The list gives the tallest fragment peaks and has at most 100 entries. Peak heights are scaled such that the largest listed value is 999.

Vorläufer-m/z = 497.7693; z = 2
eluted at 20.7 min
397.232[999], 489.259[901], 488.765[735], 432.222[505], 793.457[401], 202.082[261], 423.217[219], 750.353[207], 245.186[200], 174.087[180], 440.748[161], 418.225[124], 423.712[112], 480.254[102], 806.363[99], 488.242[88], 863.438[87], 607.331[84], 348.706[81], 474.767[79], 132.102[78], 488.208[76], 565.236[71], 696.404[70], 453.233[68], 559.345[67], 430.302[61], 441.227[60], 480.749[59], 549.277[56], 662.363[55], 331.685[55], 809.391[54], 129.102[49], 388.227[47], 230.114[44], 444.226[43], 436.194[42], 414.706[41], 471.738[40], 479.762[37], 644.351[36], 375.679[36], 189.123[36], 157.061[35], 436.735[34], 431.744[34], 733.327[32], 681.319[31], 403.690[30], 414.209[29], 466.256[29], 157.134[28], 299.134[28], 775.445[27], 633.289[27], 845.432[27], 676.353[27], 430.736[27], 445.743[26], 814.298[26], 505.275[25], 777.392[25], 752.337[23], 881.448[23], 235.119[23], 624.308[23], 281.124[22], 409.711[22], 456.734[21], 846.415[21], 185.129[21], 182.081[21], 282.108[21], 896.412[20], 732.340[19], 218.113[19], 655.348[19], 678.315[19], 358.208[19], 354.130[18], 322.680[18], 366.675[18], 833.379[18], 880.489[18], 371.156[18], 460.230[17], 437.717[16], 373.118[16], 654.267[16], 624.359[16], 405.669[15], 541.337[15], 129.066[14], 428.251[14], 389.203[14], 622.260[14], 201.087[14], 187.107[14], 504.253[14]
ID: NSPHEGKLI
Posterior probability: 99%
Modified residues: none; Error: -0.3 ppm; Bonds covered: 8 of 8; Observed mass: 993.524 Da; Residues whose order the peaks leave open: none
Identified fragments: 132.102 [y1] | 174.087 [a2] | 202.082 [b2] | 235.119 [int(PH)] | 245.186 [y2] | 281.124 [b3-H2O] | 282.108 [b3-NH3] | 299.134 [b3] | 348.706 [y6²⁺] | 366.675 [b7-H2O²⁺] | 375.679 [b7²⁺] | 388.227 [y7-H2O²⁺] | 397.232 [y7²⁺] | 423.217 [b8-H2O²⁺] | 423.712 [b8-NH3²⁺] | 428.251 [int(EGKL)] | 430.302 [y4] | 431.744 [y8-H2O²⁺] | 432.222 [b8²⁺] | 436.194 [b4] | 440.748 [y8²⁺] | 488.765 [parent-H2O²⁺] | 489.259 [parent-NH3²⁺] | 541.337 [y5-H2O] | 549.277 [int(PHEGK)] | 559.345 [y5] | 565.236 [b5] | 622.260 [b6] | 662.363 [int(PHEGKL)] | 696.404 [y6] | 732.340 [b7-H2O] | 733.327 [b7-NH3] | 750.353 [b7] | 775.445 [y7-H2O] | 793.457 [y7] | 845.432 [b8-H2O] | 846.415 [b8-NH3] | 863.438 [b8] | 880.489 [y8]

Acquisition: Sample conditions: run type: standard. Fragmented by HCD. These are synthetic peptides, not a digest.